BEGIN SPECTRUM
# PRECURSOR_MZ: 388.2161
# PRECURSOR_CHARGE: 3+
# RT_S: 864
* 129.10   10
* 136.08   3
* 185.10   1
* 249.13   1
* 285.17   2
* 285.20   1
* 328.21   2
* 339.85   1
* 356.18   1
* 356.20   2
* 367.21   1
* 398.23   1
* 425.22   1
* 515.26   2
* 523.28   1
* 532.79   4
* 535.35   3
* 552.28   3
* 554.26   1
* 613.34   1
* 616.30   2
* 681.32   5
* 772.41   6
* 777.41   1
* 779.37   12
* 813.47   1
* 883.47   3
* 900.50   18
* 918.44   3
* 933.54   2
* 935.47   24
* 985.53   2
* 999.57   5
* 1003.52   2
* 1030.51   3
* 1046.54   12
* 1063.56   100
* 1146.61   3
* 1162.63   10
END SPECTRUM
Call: VKRPQERSY
Est. probability: 99%
Lower-ranked matches: none
PTMs: none
Monoisotopic mass: 1161.6255 Da
Matched intensity: 65%
Bonds covered: 5 of 8
Precursor neutral mass: 1161.626 Da
Residues whose order the peaks leave open: P4-Q5, R7-Y9
Assignments:
425.22: y3 +RSY
554.26: y4 +E
779.37: y6 +PQ
935.47: y7 +R
1063.56: y8 +K
918.44: y7-NH3
1046.54: y8-NH3
523.28: y8-H2O++
1162.63: p
285.20: KR internal
136.08: imm Y
Likely interfering peptide: RQAKEERTF (3+, m/z 388.88): b2 285.17, b3 356.20, y4 552.28, b5 613.34, y5 681.32

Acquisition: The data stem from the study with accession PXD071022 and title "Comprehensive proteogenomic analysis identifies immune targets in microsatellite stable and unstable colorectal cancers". The material is from Homo sapiens. Sample details: material: primary tumor tissue (colon); clinical group: colorectal adenocarcinoma; extract: HLA class I peptides (W6/32 immunoprecipitation). No digest: the peptides were measured without adding a protease. The spectra were recorded on Orbitrap Ascend.